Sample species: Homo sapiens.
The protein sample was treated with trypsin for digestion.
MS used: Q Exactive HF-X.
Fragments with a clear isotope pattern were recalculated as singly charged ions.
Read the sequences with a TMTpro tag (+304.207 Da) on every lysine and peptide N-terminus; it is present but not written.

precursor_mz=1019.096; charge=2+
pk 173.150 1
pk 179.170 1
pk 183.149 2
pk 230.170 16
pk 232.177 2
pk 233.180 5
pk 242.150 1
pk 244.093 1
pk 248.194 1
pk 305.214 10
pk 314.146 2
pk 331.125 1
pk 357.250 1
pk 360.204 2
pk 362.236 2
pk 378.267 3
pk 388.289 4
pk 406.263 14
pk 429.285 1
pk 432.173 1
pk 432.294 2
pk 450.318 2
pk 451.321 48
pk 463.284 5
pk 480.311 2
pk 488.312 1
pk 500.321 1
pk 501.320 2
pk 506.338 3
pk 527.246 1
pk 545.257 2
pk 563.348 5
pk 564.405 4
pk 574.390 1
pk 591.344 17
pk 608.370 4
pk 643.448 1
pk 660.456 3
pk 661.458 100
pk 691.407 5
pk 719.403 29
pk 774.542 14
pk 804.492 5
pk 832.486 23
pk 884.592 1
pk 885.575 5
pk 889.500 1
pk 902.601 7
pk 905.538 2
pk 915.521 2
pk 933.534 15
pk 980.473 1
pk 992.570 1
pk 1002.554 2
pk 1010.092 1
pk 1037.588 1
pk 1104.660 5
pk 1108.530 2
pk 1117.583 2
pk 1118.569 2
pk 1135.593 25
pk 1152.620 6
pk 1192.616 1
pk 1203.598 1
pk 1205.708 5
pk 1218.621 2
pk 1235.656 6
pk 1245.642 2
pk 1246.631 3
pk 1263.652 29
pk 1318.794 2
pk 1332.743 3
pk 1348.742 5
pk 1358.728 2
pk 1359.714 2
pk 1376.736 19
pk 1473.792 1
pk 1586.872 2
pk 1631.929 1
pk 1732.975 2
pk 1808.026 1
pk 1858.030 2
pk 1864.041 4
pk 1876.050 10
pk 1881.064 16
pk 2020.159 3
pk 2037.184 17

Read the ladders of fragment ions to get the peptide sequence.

The precursor, m/z 1019.096 with charge state 2+, has neutral mass 2036.177 Da.

y fragments, read from the C-terminus, starting with one water and one proton (19.018):
y1 451.321: +432.303 = K(+304.21)
y2 564.405: +113.084 = L/I
y3 661.458: +97.053 = P
y4 774.542: +113.084 = L/I
y5 902.601: +128.059 = Q
y7 1104.660: +202.059 = a gap that may be A + M, or C + V, or D + S (this step gives no order)
y8 1205.708: +101.048 = T
y9 1318.794: +113.086 = L/I
y 1631.929: +313.135 = a gap, left open
The gap from the last y ion to the whole peptide (MH+) is 405.26, which corresponds to T with the terminal +304.21

Stepping through the b ions from the N-terminus, beginning from a proton (1.007):
b1 406.263: +405.256 = T with the terminal +304.21
b2 463.284: +57.021 = G
b3 591.344: +128.060 = Q
b4 719.403: +128.059 = Q
b5 832.486: +113.083 = L/I
b6 933.534: +101.048 = T
b8 1135.593: +202.059 = a gap that may be A + M, or C + V, or D + S (this step gives no order)
b9 1263.652: +128.059 = Q
b10 1376.736: +113.084 = L/I
b11 1473.792: +97.056 = P
b12 1586.872: +113.080 = L/I
Subtracting water and the last b ion from MH+: 432.30 = K(+304.21)

Partial sequence: TGQQLT[202.059 Da]QLPLK. Any L could be I.

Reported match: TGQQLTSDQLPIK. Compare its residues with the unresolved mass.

- SD: calculated 202.059, observed 202.059
Calculated mass 2036.176 Da; observed 2036.177 Da.

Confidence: 0.99
Peak assignments:
242.150,int QL
244.093,int DQ
305.214,cleaved tag
314.146,int GQQ
331.125,int SDQ
378.267,a1
406.263,b1
432.173,int TSDQ
451.321,y1
463.284,b2
563.348,a3
564.405,y2
591.344,b3
643.448,y3-H2O
661.458,y3
691.407,a4
719.403,b4
774.542,y4
804.492,a5
832.486,b5
885.575,y5-NH3
902.601,y5
905.538,a6
915.521,b6-H2O
933.534,b6
1002.554,b7-H2O
1010.092,parent-H2O 2+
1104.660,y7
1117.583,b8-H2O
1118.569,b8-NH3
1135.593,b8
1205.708,y8
1235.656,a9
1245.642,b9-H2O
1246.631,b9-NH3
1263.652,b9
1318.794,y9
1348.742,a10
1358.728,b10-H2O
1359.714,b10-NH3
1376.736,b10
1473.792,b11
1586.872,b12
1631.929,y12
2037.184,parent